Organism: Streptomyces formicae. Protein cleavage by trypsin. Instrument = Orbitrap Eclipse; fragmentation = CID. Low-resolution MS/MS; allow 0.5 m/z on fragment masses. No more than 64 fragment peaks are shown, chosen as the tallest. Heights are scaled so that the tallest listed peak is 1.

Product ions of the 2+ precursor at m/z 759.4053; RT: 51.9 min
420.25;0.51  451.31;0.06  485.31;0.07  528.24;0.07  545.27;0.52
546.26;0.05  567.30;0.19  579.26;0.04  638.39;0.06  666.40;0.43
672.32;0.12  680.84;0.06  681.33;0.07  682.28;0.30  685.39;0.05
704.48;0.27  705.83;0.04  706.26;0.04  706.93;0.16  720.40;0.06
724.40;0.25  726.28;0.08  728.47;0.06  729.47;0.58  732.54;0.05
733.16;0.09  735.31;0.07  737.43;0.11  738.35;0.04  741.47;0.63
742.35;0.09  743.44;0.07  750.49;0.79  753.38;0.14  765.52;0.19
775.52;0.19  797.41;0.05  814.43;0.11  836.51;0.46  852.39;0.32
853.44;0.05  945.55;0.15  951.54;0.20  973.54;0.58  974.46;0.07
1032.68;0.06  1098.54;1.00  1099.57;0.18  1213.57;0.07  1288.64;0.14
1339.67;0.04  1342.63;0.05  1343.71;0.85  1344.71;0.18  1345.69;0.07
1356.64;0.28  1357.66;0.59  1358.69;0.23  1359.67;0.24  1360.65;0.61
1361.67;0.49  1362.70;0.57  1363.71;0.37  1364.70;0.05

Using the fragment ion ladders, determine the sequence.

Neutral precursor mass: 1516.796 Da, from m/z 759.4053 at charge 2+.

y series, C-terminal end first, starting from the mass of water plus a proton (19.018):
y? 545.27: +526.25 = an unassigned stretch
y? 682.28: +137.01 = H
y? 753.38: +71.10 = A
y? 852.39: +99.01 = V
y? 951.54: +99.15 = V
y? 1098.54: +147.00 = F
Final y -> MH+: 419.26 = D with the terminal +304.21

b series, read from the N-terminus, starting from a proton (1.007):
b1 420.25: +419.24 = D with the terminal +304.21
b2 567.30: +147.05 = F
b3 666.40: +99.10 = V
b4 765.52: +99.12 = V
b5 836.51: +70.99 = A
b6 973.54: +137.03 = H
b? 1343.71: +370.17 = an unassigned stretch
Step from the final b ion to the whole peptide (MH+ - H2O): 156.08 = R

These steps get as far as [TMTpro]-DFVVAH{370.17}R, leaving the gaps open.

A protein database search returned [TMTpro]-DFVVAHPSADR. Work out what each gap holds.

Gap 370.17 -> PSAD (370.149)
Its calculated mass is 1516.796 Da, and the precursor gives 1516.796.

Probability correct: 0.99
Interpreted peaks:
* 1098.54 = y_10
* 1343.71 = b_10
* 750.49 = precursor-H2O 2+
* 973.54 = b_6
* 545.27 = y_5
* 420.25 = b_1
* 836.51 = b_5
* 666.40 = b_3
* 852.39 = y_8
* 682.28 = y_6
* 951.54 = y_9
* 765.52 = b_4
* 567.30 = b_2
* 1344.71 = b_10 13C
* 1099.57 = y_10 13C
* 945.55 = a_6
* 753.38 = y_7
* 672.32 = b_10 2+
* 737.43 = a_4
* 974.46 = b_6 13C
* 528.24 = y_5-NH3
* 735.31 = y_7-H2O
* 638.39 = a_3
* 546.26 = y_5 13C
* 853.44 = y_8 13C